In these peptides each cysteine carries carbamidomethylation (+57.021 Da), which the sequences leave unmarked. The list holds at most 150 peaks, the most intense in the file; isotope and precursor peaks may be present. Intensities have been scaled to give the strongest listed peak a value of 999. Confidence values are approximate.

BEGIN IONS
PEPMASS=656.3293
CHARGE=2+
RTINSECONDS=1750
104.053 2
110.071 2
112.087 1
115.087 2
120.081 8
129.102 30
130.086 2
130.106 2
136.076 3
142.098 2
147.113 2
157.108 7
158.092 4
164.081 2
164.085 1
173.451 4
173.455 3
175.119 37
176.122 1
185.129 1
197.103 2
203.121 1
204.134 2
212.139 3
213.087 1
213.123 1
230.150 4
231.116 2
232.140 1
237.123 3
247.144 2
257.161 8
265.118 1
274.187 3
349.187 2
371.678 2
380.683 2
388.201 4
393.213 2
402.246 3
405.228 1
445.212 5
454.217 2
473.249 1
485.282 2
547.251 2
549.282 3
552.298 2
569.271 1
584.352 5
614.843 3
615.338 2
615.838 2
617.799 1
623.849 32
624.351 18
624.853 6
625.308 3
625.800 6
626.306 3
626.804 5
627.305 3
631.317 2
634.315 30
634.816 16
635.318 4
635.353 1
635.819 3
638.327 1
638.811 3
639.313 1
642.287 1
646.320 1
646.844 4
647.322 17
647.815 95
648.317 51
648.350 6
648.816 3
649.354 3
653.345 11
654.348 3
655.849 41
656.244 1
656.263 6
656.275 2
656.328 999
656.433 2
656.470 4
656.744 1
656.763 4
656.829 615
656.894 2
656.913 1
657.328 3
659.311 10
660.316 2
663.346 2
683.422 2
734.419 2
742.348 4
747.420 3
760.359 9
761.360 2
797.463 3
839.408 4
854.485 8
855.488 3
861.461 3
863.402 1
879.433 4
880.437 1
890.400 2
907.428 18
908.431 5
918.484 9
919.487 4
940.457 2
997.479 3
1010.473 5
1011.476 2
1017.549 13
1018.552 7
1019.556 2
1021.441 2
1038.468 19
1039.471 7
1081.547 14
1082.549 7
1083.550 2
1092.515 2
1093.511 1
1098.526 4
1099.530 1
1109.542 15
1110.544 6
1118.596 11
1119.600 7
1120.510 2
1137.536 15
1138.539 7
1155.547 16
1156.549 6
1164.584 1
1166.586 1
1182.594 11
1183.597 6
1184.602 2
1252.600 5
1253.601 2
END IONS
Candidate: RGTGTGETFMVR, 99%
Molecular formula: C54H90N18O18S
Theoretical neutral mass: 1310.6401 Da
Error: +3.0 ppm
Bonds covered: 10 of 11
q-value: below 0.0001
From protein: Large ribosomal subunit protein bL19 (rplS, A0AA86AN51)
Protein positions: 53-64
Ions assigned:
- y1, 175.119
- y2, 274.187
- y3, 405.228
- y4, 552.298
- y5, 653.345
- y7, 839.408
- y8, 940.457
- y9, 997.479
- y10, 1098.526
- y11, 1155.547
- b5, 473.249
- b7, 659.311
- b8, 760.359
- b8²⁺, 380.683
- b9, 907.428
- b9²⁺, 454.217
- b10, 1038.468
- b11, 1137.536
- b11²⁺, 569.271
- y1-H2O, 157.108
- y1-NH3, 158.092
- y2-NH3, 257.161
- y3-NH3, 388.201
- b2-NH3, 197.103
- b7-NH3, 642.287
- b8-H2O, 742.348
- b8-H2O²⁺, 371.678
- b9-NH3, 890.400
- b9-H2O²⁺, 445.212
- b10-NH3, 1021.441
- b11-NH3, 1120.510
- a7, 631.317
- a9, 879.433
- a10, 1010.473
- a11, 1109.542
- precursor-H2O²⁺, 647.322
- precursor-NH3²⁺, 647.815
- precursor²⁺, 656.328
- int MV-CO, 203.121
- int MV, 231.116
- immonium M, 104.053
- immonium R-NH3, 112.087
- immonium F, 120.081
- y1 M+1, 176.122
- precursor-NH3²⁺ M+1, 648.317
- precursor-NH3²⁺ M+2, 648.816
- y5 M+1, 654.348
- b7 M+1, 660.316
- b8 M+1, 761.360
- a9 M+1, 880.437
- b9 M+1, 908.431
- a10 M+1, 1011.476
- b10 M+1, 1039.471
- y10 M+1, 1099.530
- a11 M+1, 1110.544
- b11 M+1, 1138.539
- y11 M+1, 1156.549
Further peaks fit a co-eluting peptide: KTYGNVVM[Oxidation]GGLR, 2+, precursor 655.85. Ions: b2 230.150, b3 393.213, y4 402.246, y5 549.282, y6 648.350, b6 663.346, y7 747.420, y8 861.461, y9 918.484, y10 1081.547, y11 1182.594

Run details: The study's record names Sulfurospirillum multivorans and Sulfurospirillum cavolei NBRC 109482. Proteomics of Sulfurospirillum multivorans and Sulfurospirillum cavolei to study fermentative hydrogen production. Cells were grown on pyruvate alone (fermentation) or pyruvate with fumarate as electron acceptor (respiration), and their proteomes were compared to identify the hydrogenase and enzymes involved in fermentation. The peptides come from proteins digested with trypsin. Recorded with HCD fragmentation (instrument: Orbitrap Fusion).